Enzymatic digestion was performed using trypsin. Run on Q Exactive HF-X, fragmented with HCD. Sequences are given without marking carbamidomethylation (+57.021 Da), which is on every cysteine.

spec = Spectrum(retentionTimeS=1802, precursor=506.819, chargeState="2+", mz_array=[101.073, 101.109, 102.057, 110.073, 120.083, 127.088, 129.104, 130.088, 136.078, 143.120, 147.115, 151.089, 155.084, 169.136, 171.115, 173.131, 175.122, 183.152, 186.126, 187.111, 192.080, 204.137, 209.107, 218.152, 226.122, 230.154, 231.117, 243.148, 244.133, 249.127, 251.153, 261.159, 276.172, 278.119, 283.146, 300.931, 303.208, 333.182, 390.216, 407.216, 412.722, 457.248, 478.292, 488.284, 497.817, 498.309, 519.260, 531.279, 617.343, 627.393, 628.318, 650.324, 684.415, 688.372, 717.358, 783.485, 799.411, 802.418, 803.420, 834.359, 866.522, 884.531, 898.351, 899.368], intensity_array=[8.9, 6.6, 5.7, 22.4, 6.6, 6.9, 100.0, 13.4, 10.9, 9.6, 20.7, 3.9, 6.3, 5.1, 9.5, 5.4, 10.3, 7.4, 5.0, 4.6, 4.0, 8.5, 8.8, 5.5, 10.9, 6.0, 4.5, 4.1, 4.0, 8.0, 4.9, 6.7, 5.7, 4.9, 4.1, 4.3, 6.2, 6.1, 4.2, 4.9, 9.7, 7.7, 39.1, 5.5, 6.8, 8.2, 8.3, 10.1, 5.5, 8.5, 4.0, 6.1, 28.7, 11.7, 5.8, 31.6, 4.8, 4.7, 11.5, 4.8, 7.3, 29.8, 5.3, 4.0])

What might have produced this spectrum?
KTVGPNIGVK
Confidence: 98%

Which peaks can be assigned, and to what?
ion	m/z
y1-H2O	129.104
y8	783.485
y9	884.531
y7	684.415
y1	147.115
y1-NH3	130.088
y6	627.393
prec-NH3 2+	498.309
b9	866.522
prec-H2O 2+	497.817
a1	101.109
y3	303.208
b2	230.154

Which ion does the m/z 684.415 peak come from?
The ion y7 gives the peak at m/z 684.415; it corresponds to the last 7 residues (GPNIGVK), charge 1+.

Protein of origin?
Deoxyribose-phosphate aldolase (deoC, A0A1D2K9D2, Brochothrix thermosphacta), residues 172 to 181.